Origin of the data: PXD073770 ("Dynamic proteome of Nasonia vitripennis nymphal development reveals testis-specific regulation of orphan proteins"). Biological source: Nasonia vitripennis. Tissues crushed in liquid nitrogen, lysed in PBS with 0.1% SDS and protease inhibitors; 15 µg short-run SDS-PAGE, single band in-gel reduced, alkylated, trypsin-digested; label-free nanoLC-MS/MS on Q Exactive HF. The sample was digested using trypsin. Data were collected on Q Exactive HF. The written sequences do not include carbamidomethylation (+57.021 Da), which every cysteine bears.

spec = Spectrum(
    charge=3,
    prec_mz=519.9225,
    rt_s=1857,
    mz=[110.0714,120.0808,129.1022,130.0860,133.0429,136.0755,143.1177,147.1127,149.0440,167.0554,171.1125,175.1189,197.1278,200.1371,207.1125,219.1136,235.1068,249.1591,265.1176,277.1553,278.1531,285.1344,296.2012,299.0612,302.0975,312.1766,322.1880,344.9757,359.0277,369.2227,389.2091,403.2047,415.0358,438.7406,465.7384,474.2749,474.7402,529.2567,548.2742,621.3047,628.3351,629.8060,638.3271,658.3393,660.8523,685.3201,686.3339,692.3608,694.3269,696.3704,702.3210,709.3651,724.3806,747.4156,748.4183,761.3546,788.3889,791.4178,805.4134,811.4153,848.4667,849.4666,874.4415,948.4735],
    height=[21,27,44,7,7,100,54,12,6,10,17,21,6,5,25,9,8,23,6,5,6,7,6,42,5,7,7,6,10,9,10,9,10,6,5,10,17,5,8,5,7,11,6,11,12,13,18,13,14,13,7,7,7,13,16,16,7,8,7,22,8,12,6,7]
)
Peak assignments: 175.1189 (y1 +R), 312.1766 (y2 +H), 724.3806 (y6), 811.4153 (y7 +S), 948.4735 (y8 +H), 474.7402 (y8++), 548.2742 (y9++ +F), 629.8060 (y10++ +Y), 694.3269 (y11++ +E), 171.1125 (b2 +GL), 465.7384 (y8-H2O++), 685.3201 (y11-H2O++), 143.1177 (a2), 285.1344 (internal FH), 110.0714 (imm. H), 120.0808 (imm. F), 136.0755 (imm. Y)
Sequence: GLEYFHSNGQIHR
Probability correct: 0.99
Elemental formula: C69H100N22O20 | Mass error: -1.8 ppm | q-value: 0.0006 | Neutral mass: 1556.746 Da | Stretches of unproven order: G1-L2, N8-I11